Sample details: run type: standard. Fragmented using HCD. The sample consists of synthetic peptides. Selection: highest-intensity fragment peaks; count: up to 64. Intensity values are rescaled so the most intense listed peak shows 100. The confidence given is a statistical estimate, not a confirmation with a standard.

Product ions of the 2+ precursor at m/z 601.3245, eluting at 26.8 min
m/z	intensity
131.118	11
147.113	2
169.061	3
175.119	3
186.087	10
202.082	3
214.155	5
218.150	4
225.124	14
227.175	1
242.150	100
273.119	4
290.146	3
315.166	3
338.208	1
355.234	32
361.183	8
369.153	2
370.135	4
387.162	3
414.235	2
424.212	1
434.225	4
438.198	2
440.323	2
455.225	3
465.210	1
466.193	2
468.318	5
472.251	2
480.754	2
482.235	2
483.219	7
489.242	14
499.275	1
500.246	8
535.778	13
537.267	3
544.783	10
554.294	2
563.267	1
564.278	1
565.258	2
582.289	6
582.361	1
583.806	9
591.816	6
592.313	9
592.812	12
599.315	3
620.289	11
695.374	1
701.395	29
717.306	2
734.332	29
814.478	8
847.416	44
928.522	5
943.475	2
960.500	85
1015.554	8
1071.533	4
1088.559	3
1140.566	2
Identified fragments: 242.150 is b2, 960.500 is y9, 847.416 is y8, 355.234 is b3, 734.332 is y7, 225.124 is b2-NH3, 535.778 is y10-H2O^2, 592.812 is precursor-NH3^2, 620.289 is y6, 544.783 is y10^2, 468.318 is b4, 214.155 is a2, 434.225 is y4, 1071.533 is y10-NH3, 218.150 is y2, 1088.559 is y10, 480.754 is y9^2, 943.475 is y9-NH3, 147.113 is y1, 440.323 is a4, 717.306 is y7-NH3, 563.267 is y5, 338.208 is b3-NH3, 227.175 is int(II), 424.212 is y8^2, 582.361 is b5
Rank 1: IQIINGESEAK
Confidence: 0.99
Modifications: none
Elemental formula: C51H88N14O19
Calculated monoisotopic mass: 1200.6350 Da
Bonds covered: 9 of 10
Precursor neutral mass: 1200.634 Da